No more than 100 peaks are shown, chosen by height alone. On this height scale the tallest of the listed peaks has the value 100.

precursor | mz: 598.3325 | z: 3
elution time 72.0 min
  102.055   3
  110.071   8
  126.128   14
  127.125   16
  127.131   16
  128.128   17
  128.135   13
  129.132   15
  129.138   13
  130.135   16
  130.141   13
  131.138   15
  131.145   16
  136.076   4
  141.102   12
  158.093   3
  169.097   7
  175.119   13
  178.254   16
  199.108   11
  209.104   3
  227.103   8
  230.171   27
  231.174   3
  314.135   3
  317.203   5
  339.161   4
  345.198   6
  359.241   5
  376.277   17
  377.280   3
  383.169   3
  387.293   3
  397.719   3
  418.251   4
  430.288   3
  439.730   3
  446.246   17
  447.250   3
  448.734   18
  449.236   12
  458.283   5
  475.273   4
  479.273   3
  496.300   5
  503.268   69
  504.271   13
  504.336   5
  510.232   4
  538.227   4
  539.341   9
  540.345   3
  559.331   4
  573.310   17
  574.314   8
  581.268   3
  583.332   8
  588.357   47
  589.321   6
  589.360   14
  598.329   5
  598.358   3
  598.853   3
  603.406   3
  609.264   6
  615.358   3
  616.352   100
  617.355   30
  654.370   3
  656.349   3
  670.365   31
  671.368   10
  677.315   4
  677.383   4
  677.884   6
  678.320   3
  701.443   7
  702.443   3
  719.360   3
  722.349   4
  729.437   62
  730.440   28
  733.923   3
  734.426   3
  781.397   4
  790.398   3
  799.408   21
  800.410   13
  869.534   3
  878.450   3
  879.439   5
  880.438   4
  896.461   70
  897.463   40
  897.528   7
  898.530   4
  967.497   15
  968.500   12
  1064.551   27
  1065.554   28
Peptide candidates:
1) (tmt)-SEGILPAPESSHALR 99%
Modifications: a TMT 6/10/11-plex tag on the N-terminus
Theoretical neutral mass: 1791.9682 Da
Precursor mass error: +4.2 ppm
Bonds covered: 13 of 14
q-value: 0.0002
Protein: tryptophan synthase (Dhaf_0861, B8FX38)
Observed mass: 1791.976 Da
Stretches of unproven order: A13-L14
Fragment matches: 102.055 -> immonium E | 110.071 -> immonium H | 126.128 -> reporter ion | 127.125 -> reporter ion | 127.131 -> reporter ion | 128.128 -> reporter ion | 128.135 -> reporter ion | 129.132 -> reporter ion | 129.138 -> reporter ion | 130.135 -> reporter ion | 130.141 -> reporter ion | 131.138 -> reporter ion | 131.145 -> reporter ion | 141.102 -> int. PA-CO | 158.093 -> y1-NH3 | 169.097 -> int. PA | 175.119 -> y1 | 199.108 -> int. PE-CO | 209.104 -> int. HA | 227.103 -> int. PE | 230.171 -> intact tag | 231.174 -> intact tag iso1 | 314.135 -> int. PES | 317.203 -> b1 | 359.241 -> y3 | 383.169 -> int. SSHA | 418.251 -> a2 | 439.730 -> y8-H2O++ | 446.246 -> b2 | 447.250 -> b2 iso1 | 448.734 -> y8++ | 449.236 -> y8++ iso1 | 475.273 -> a3 | 479.273 -> y4-NH3 | 496.300 -> y4 | 503.268 -> b3 | 504.271 -> b3 iso1 | 538.227 -> int. PESSH | 583.332 -> y5 | 588.357 -> a4 | 589.321 -> y11++ | 589.360 -> a4 iso1 | 598.329 -> precursor+++ | 609.264 -> int. PESSHA | 616.352 -> b4 | 617.355 -> b4 iso1 | 670.365 -> y6 | 671.368 -> y6 iso1 | 701.443 -> a5 | 702.443 -> a5 iso1 | 729.437 -> b5 | 730.440 -> b5 iso1 | 781.397 -> y7-H2O | 799.408 -> y7 | 800.410 -> y7 iso1 | 869.534 -> a7 | 878.450 -> y8-H2O | 879.439 -> y8-NH3 | 880.438 -> y8-NH3 iso1 | 896.461 -> y8 | 897.463 -> y8 iso1 | 897.528 -> b7 | 898.530 -> b7 iso1 | 967.497 -> y9 | 968.500 -> y9 iso1 | 1064.551 -> y10 | 1065.554 -> y10 iso1

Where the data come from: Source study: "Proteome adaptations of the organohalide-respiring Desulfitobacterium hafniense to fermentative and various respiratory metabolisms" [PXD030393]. Organism of origin: Desulfitobacterium hafniense DCB-2. Sample details: strain: DCB-2; material: cells; extract: OFF-Gel peptide fraction; fraction: 02. The digest was prepared with trypsin. The instrument in this experiment was Orbitrap Fusion Lumos; ions were fragmented by HCD.